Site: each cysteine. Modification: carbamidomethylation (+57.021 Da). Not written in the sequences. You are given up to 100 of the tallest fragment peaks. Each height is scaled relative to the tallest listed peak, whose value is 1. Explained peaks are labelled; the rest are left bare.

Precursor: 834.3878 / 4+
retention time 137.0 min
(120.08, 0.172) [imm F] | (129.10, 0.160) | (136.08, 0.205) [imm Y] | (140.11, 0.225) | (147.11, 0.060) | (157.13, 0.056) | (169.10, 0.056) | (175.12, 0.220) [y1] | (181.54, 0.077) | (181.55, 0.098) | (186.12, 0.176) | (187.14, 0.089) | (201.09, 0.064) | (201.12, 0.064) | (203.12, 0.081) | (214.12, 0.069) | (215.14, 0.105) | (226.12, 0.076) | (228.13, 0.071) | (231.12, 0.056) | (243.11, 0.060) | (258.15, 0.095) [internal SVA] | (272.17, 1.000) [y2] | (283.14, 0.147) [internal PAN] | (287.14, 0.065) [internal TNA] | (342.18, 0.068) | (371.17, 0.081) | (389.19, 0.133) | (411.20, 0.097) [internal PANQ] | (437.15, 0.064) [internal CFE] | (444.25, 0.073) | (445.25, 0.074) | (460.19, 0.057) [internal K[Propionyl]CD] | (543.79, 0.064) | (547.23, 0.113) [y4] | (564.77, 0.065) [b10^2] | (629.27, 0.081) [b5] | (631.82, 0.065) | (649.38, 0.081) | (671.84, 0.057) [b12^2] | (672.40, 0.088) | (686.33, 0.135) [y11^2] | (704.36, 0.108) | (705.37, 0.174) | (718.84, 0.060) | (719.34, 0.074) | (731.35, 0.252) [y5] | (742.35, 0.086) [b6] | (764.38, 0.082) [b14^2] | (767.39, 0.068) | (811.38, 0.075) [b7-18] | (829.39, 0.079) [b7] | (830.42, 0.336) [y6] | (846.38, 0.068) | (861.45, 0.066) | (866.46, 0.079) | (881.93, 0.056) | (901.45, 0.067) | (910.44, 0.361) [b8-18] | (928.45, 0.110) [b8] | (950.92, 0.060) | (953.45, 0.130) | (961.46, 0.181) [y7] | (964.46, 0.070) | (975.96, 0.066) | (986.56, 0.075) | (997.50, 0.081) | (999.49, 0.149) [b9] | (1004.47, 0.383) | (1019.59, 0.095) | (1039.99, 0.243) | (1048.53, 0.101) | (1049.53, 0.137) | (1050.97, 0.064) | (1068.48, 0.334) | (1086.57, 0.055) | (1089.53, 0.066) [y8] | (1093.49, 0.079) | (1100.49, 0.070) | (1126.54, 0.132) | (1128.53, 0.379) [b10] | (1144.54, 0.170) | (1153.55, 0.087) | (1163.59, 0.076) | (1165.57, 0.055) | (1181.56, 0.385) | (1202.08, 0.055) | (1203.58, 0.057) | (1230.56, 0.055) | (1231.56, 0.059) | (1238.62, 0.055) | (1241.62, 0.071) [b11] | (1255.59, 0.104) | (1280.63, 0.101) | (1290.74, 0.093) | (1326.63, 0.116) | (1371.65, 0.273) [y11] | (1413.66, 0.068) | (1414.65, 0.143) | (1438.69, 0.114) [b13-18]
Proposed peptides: {"AYHEQLSVAEITNACFEPANQMVK[Propionyl]CDPR": "high"}
PTMs: propionylation on K24; Monoisotopic mass: 3333.5217 Da; Error: +0.1 ppm; Matched intensity: 42%; Backbone bonds with an ion: 17 of 27; Precursor neutral mass: 3333.522 Da

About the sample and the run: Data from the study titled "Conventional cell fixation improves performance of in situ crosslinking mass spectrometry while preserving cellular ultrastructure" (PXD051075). Species in the dataset: Escherichia coli and Homo sapiens. Live, formaldehyde-fixed or fixed+permeabilized A549 cells labeled with 1 mM NHS ester for 30 min, Tris-quenched, formaldehyde reversed by boiling, SP3 cleanup, trypsin digest, C18 ZipTip; nanoLC C18 50 cm, Orbitrap Eclipse DDA stepped HCD. Sample details: strain: A549; material: cells; treatment: 4% formaldehyde fixation; dose: 1 mM labeling reagent; time: 30 min labeling; medium: Ham's F-12K with 10% FBS. Peptides were generated by digestion with trypsin. Acquisition details: instrument Orbitrap Eclipse, fragmentation HCD.